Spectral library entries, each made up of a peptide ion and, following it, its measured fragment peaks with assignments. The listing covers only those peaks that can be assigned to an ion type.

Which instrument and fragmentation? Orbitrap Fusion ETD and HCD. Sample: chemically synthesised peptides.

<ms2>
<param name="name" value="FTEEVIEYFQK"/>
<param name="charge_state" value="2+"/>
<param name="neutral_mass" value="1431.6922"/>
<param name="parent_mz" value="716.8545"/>
<peakList>
<pt mz="102.055" intensity="12" ion="immonium E"/>
<pt mz="120.081" intensity="100" ion="immonium F"/>
<pt mz="129.102" intensity="35" ion="y1-18"/>
<pt mz="136.075" intensity="55" ion="immonium Y"/>
<pt mz="147.113" intensity="33" ion="y1"/>
<pt mz="221.128" intensity="50" ion="a2"/>
<pt mz="231.112" intensity="42" ion="b2-18"/>
<pt mz="249.123" intensity="35" ion="b2"/>
<pt mz="275.173" intensity="17" ion="y2"/>
<pt mz="342.204" intensity="11" ion="EVI internal"/>
<pt mz="360.151" intensity="15" ion="b3-18"/>
<pt mz="422.239" intensity="32" ion="y3"/>
<pt mz="505.265" intensity="19" ion="VIEY internal"/>
<pt mz="585.303" intensity="43" ion="y4"/>
<pt mz="714.342" intensity="43" ion="y5"/>
<pt mz="827.431" intensity="49" ion="y6"/>
<pt mz="828.424" intensity="47" ion="y6+i"/>
<pt mz="926.506" intensity="20" ion="y7"/>
<pt mz="1055.541" intensity="18" ion="y8"/>
<pt mz="1056.547" intensity="19" ion="y8+i"/>
<pt mz="1184.573" intensity="41" ion="y9"/>
<pt mz="1185.594" intensity="14" ion="y9+i"/>
</peakList>
</ms2>
Estimated probability: 99%

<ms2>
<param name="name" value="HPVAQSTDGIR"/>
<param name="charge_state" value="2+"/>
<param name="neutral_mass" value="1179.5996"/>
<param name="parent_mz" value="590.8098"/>
<peakList>
<pt mz="110.071" intensity="13" ion="immonium H"/>
<pt mz="169.133" intensity="6" ion="PV-28 internal"/>
<pt mz="175.119" intensity="3" ion="y1"/>
<pt mz="197.128" intensity="4" ion="PV internal"/>
<pt mz="235.118" intensity="18" ion="b2"/>
<pt mz="268.165" intensity="2" ion="PVA internal"/>
<pt mz="316.176" intensity="9" ion="b3-18"/>
<pt mz="334.187" intensity="2" ion="b3"/>
<pt mz="345.224" intensity="15" ion="y3"/>
<pt mz="522.277" intensity="25" ion="y10(2+)"/>
<pt mz="561.300" intensity="1" ion="y5"/>
<pt mz="581.800" intensity="100" ion="prec-18(2+)"/>
<pt mz="648.329" intensity="4" ion="y6"/>
<pt mz="776.389" intensity="4" ion="y7"/>
<pt mz="818.379" intensity="4" ion="b8-18"/>
<pt mz="836.389" intensity="2" ion="b8"/>
<pt mz="847.425" intensity="20" ion="y8"/>
<pt mz="946.493" intensity="16" ion="y9"/>
<pt mz="1043.546" intensity="17" ion="y10"/>
</peakList>
</ms2>
Estimated probability: 99%

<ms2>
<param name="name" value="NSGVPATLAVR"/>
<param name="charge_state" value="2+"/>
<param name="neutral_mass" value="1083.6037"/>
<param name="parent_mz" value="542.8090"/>
<peakList>
<pt mz="174.087" intensity="3" ion="a2"/>
<pt mz="175.118" intensity="2" ion="y1"/>
<pt mz="184.071" intensity="3" ion="b2-18"/>
<pt mz="202.082" intensity="25" ion="b2"/>
<pt mz="241.093" intensity="5" ion="b3-18"/>
<pt mz="242.076" intensity="1" ion="b3-17"/>
<pt mz="259.103" intensity="30" ion="b3"/>
<pt mz="330.177" intensity="9" ion="a4"/>
<pt mz="340.161" intensity="2" ion="b4-18"/>
<pt mz="355.220" intensity="2" ion="y7-18(2+)"/>
<pt mz="358.171" intensity="7" ion="b4"/>
<pt mz="364.226" intensity="9" ion="y7(2+)"/>
<pt mz="559.357" intensity="2" ion="y5"/>
<pt mz="630.392" intensity="2" ion="y6"/>
<pt mz="727.445" intensity="100" ion="y7"/>
<pt mz="826.515" intensity="2" ion="y8"/>
<pt mz="883.534" intensity="8" ion="y9"/>
</peakList>
</ms2>
Estimated probability: 99%